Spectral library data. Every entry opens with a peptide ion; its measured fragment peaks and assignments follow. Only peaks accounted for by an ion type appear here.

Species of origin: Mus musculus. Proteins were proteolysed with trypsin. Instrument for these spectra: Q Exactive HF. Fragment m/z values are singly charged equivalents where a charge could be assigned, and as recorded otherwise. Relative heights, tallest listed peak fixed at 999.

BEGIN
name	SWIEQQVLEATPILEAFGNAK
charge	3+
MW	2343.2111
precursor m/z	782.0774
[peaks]
m/z:183.149 | h:593 | ion:int(PI-28); m/z:211.143 | h:214 | ion:int(PI); m/z:215.139 | h:142 | ion:int(IE-28); m/z:243.133 | h:392 | ion:int(IE)
m/z:246.122 | h:342 | ion:a2; m/z:257.123 | h:146 | ion:int(QQ); m/z:274.118 | h:931 | ion:b2; m/z:314.173 | h:148 | ion:int(LEA)
m/z:332.191 | h:105 | ion:y3; m/z:368.155 | h:165 | ion:int(EQQ-18); m/z:372.188 | h:106 | ion:y4-17; m/z:386.169 | h:108 | ion:int(EQQ)
m/z:387.200 | h:145 | ion:b3; m/z:389.212 | h:227 | ion:y4; m/z:485.237 | h:157 | ion:int(EQQV); m/z:530.294 | h:146 | ion:y10^2
m/z:536.282 | h:266 | ion:y5; m/z:607.320 | h:280 | ion:y6; m/z:736.363 | h:470 | ion:y7; m/z:772.353 | h:198 | ion:b6
m/z:849.445 | h:872 | ion:y8; m/z:853.427 | h:131 | ion:b7-18; m/z:871.430 | h:243 | ion:b7; m/z:962.526 | h:230 | ion:y9
m/z:1059.576 | h:999 | ion:y10
END
Confidence: very high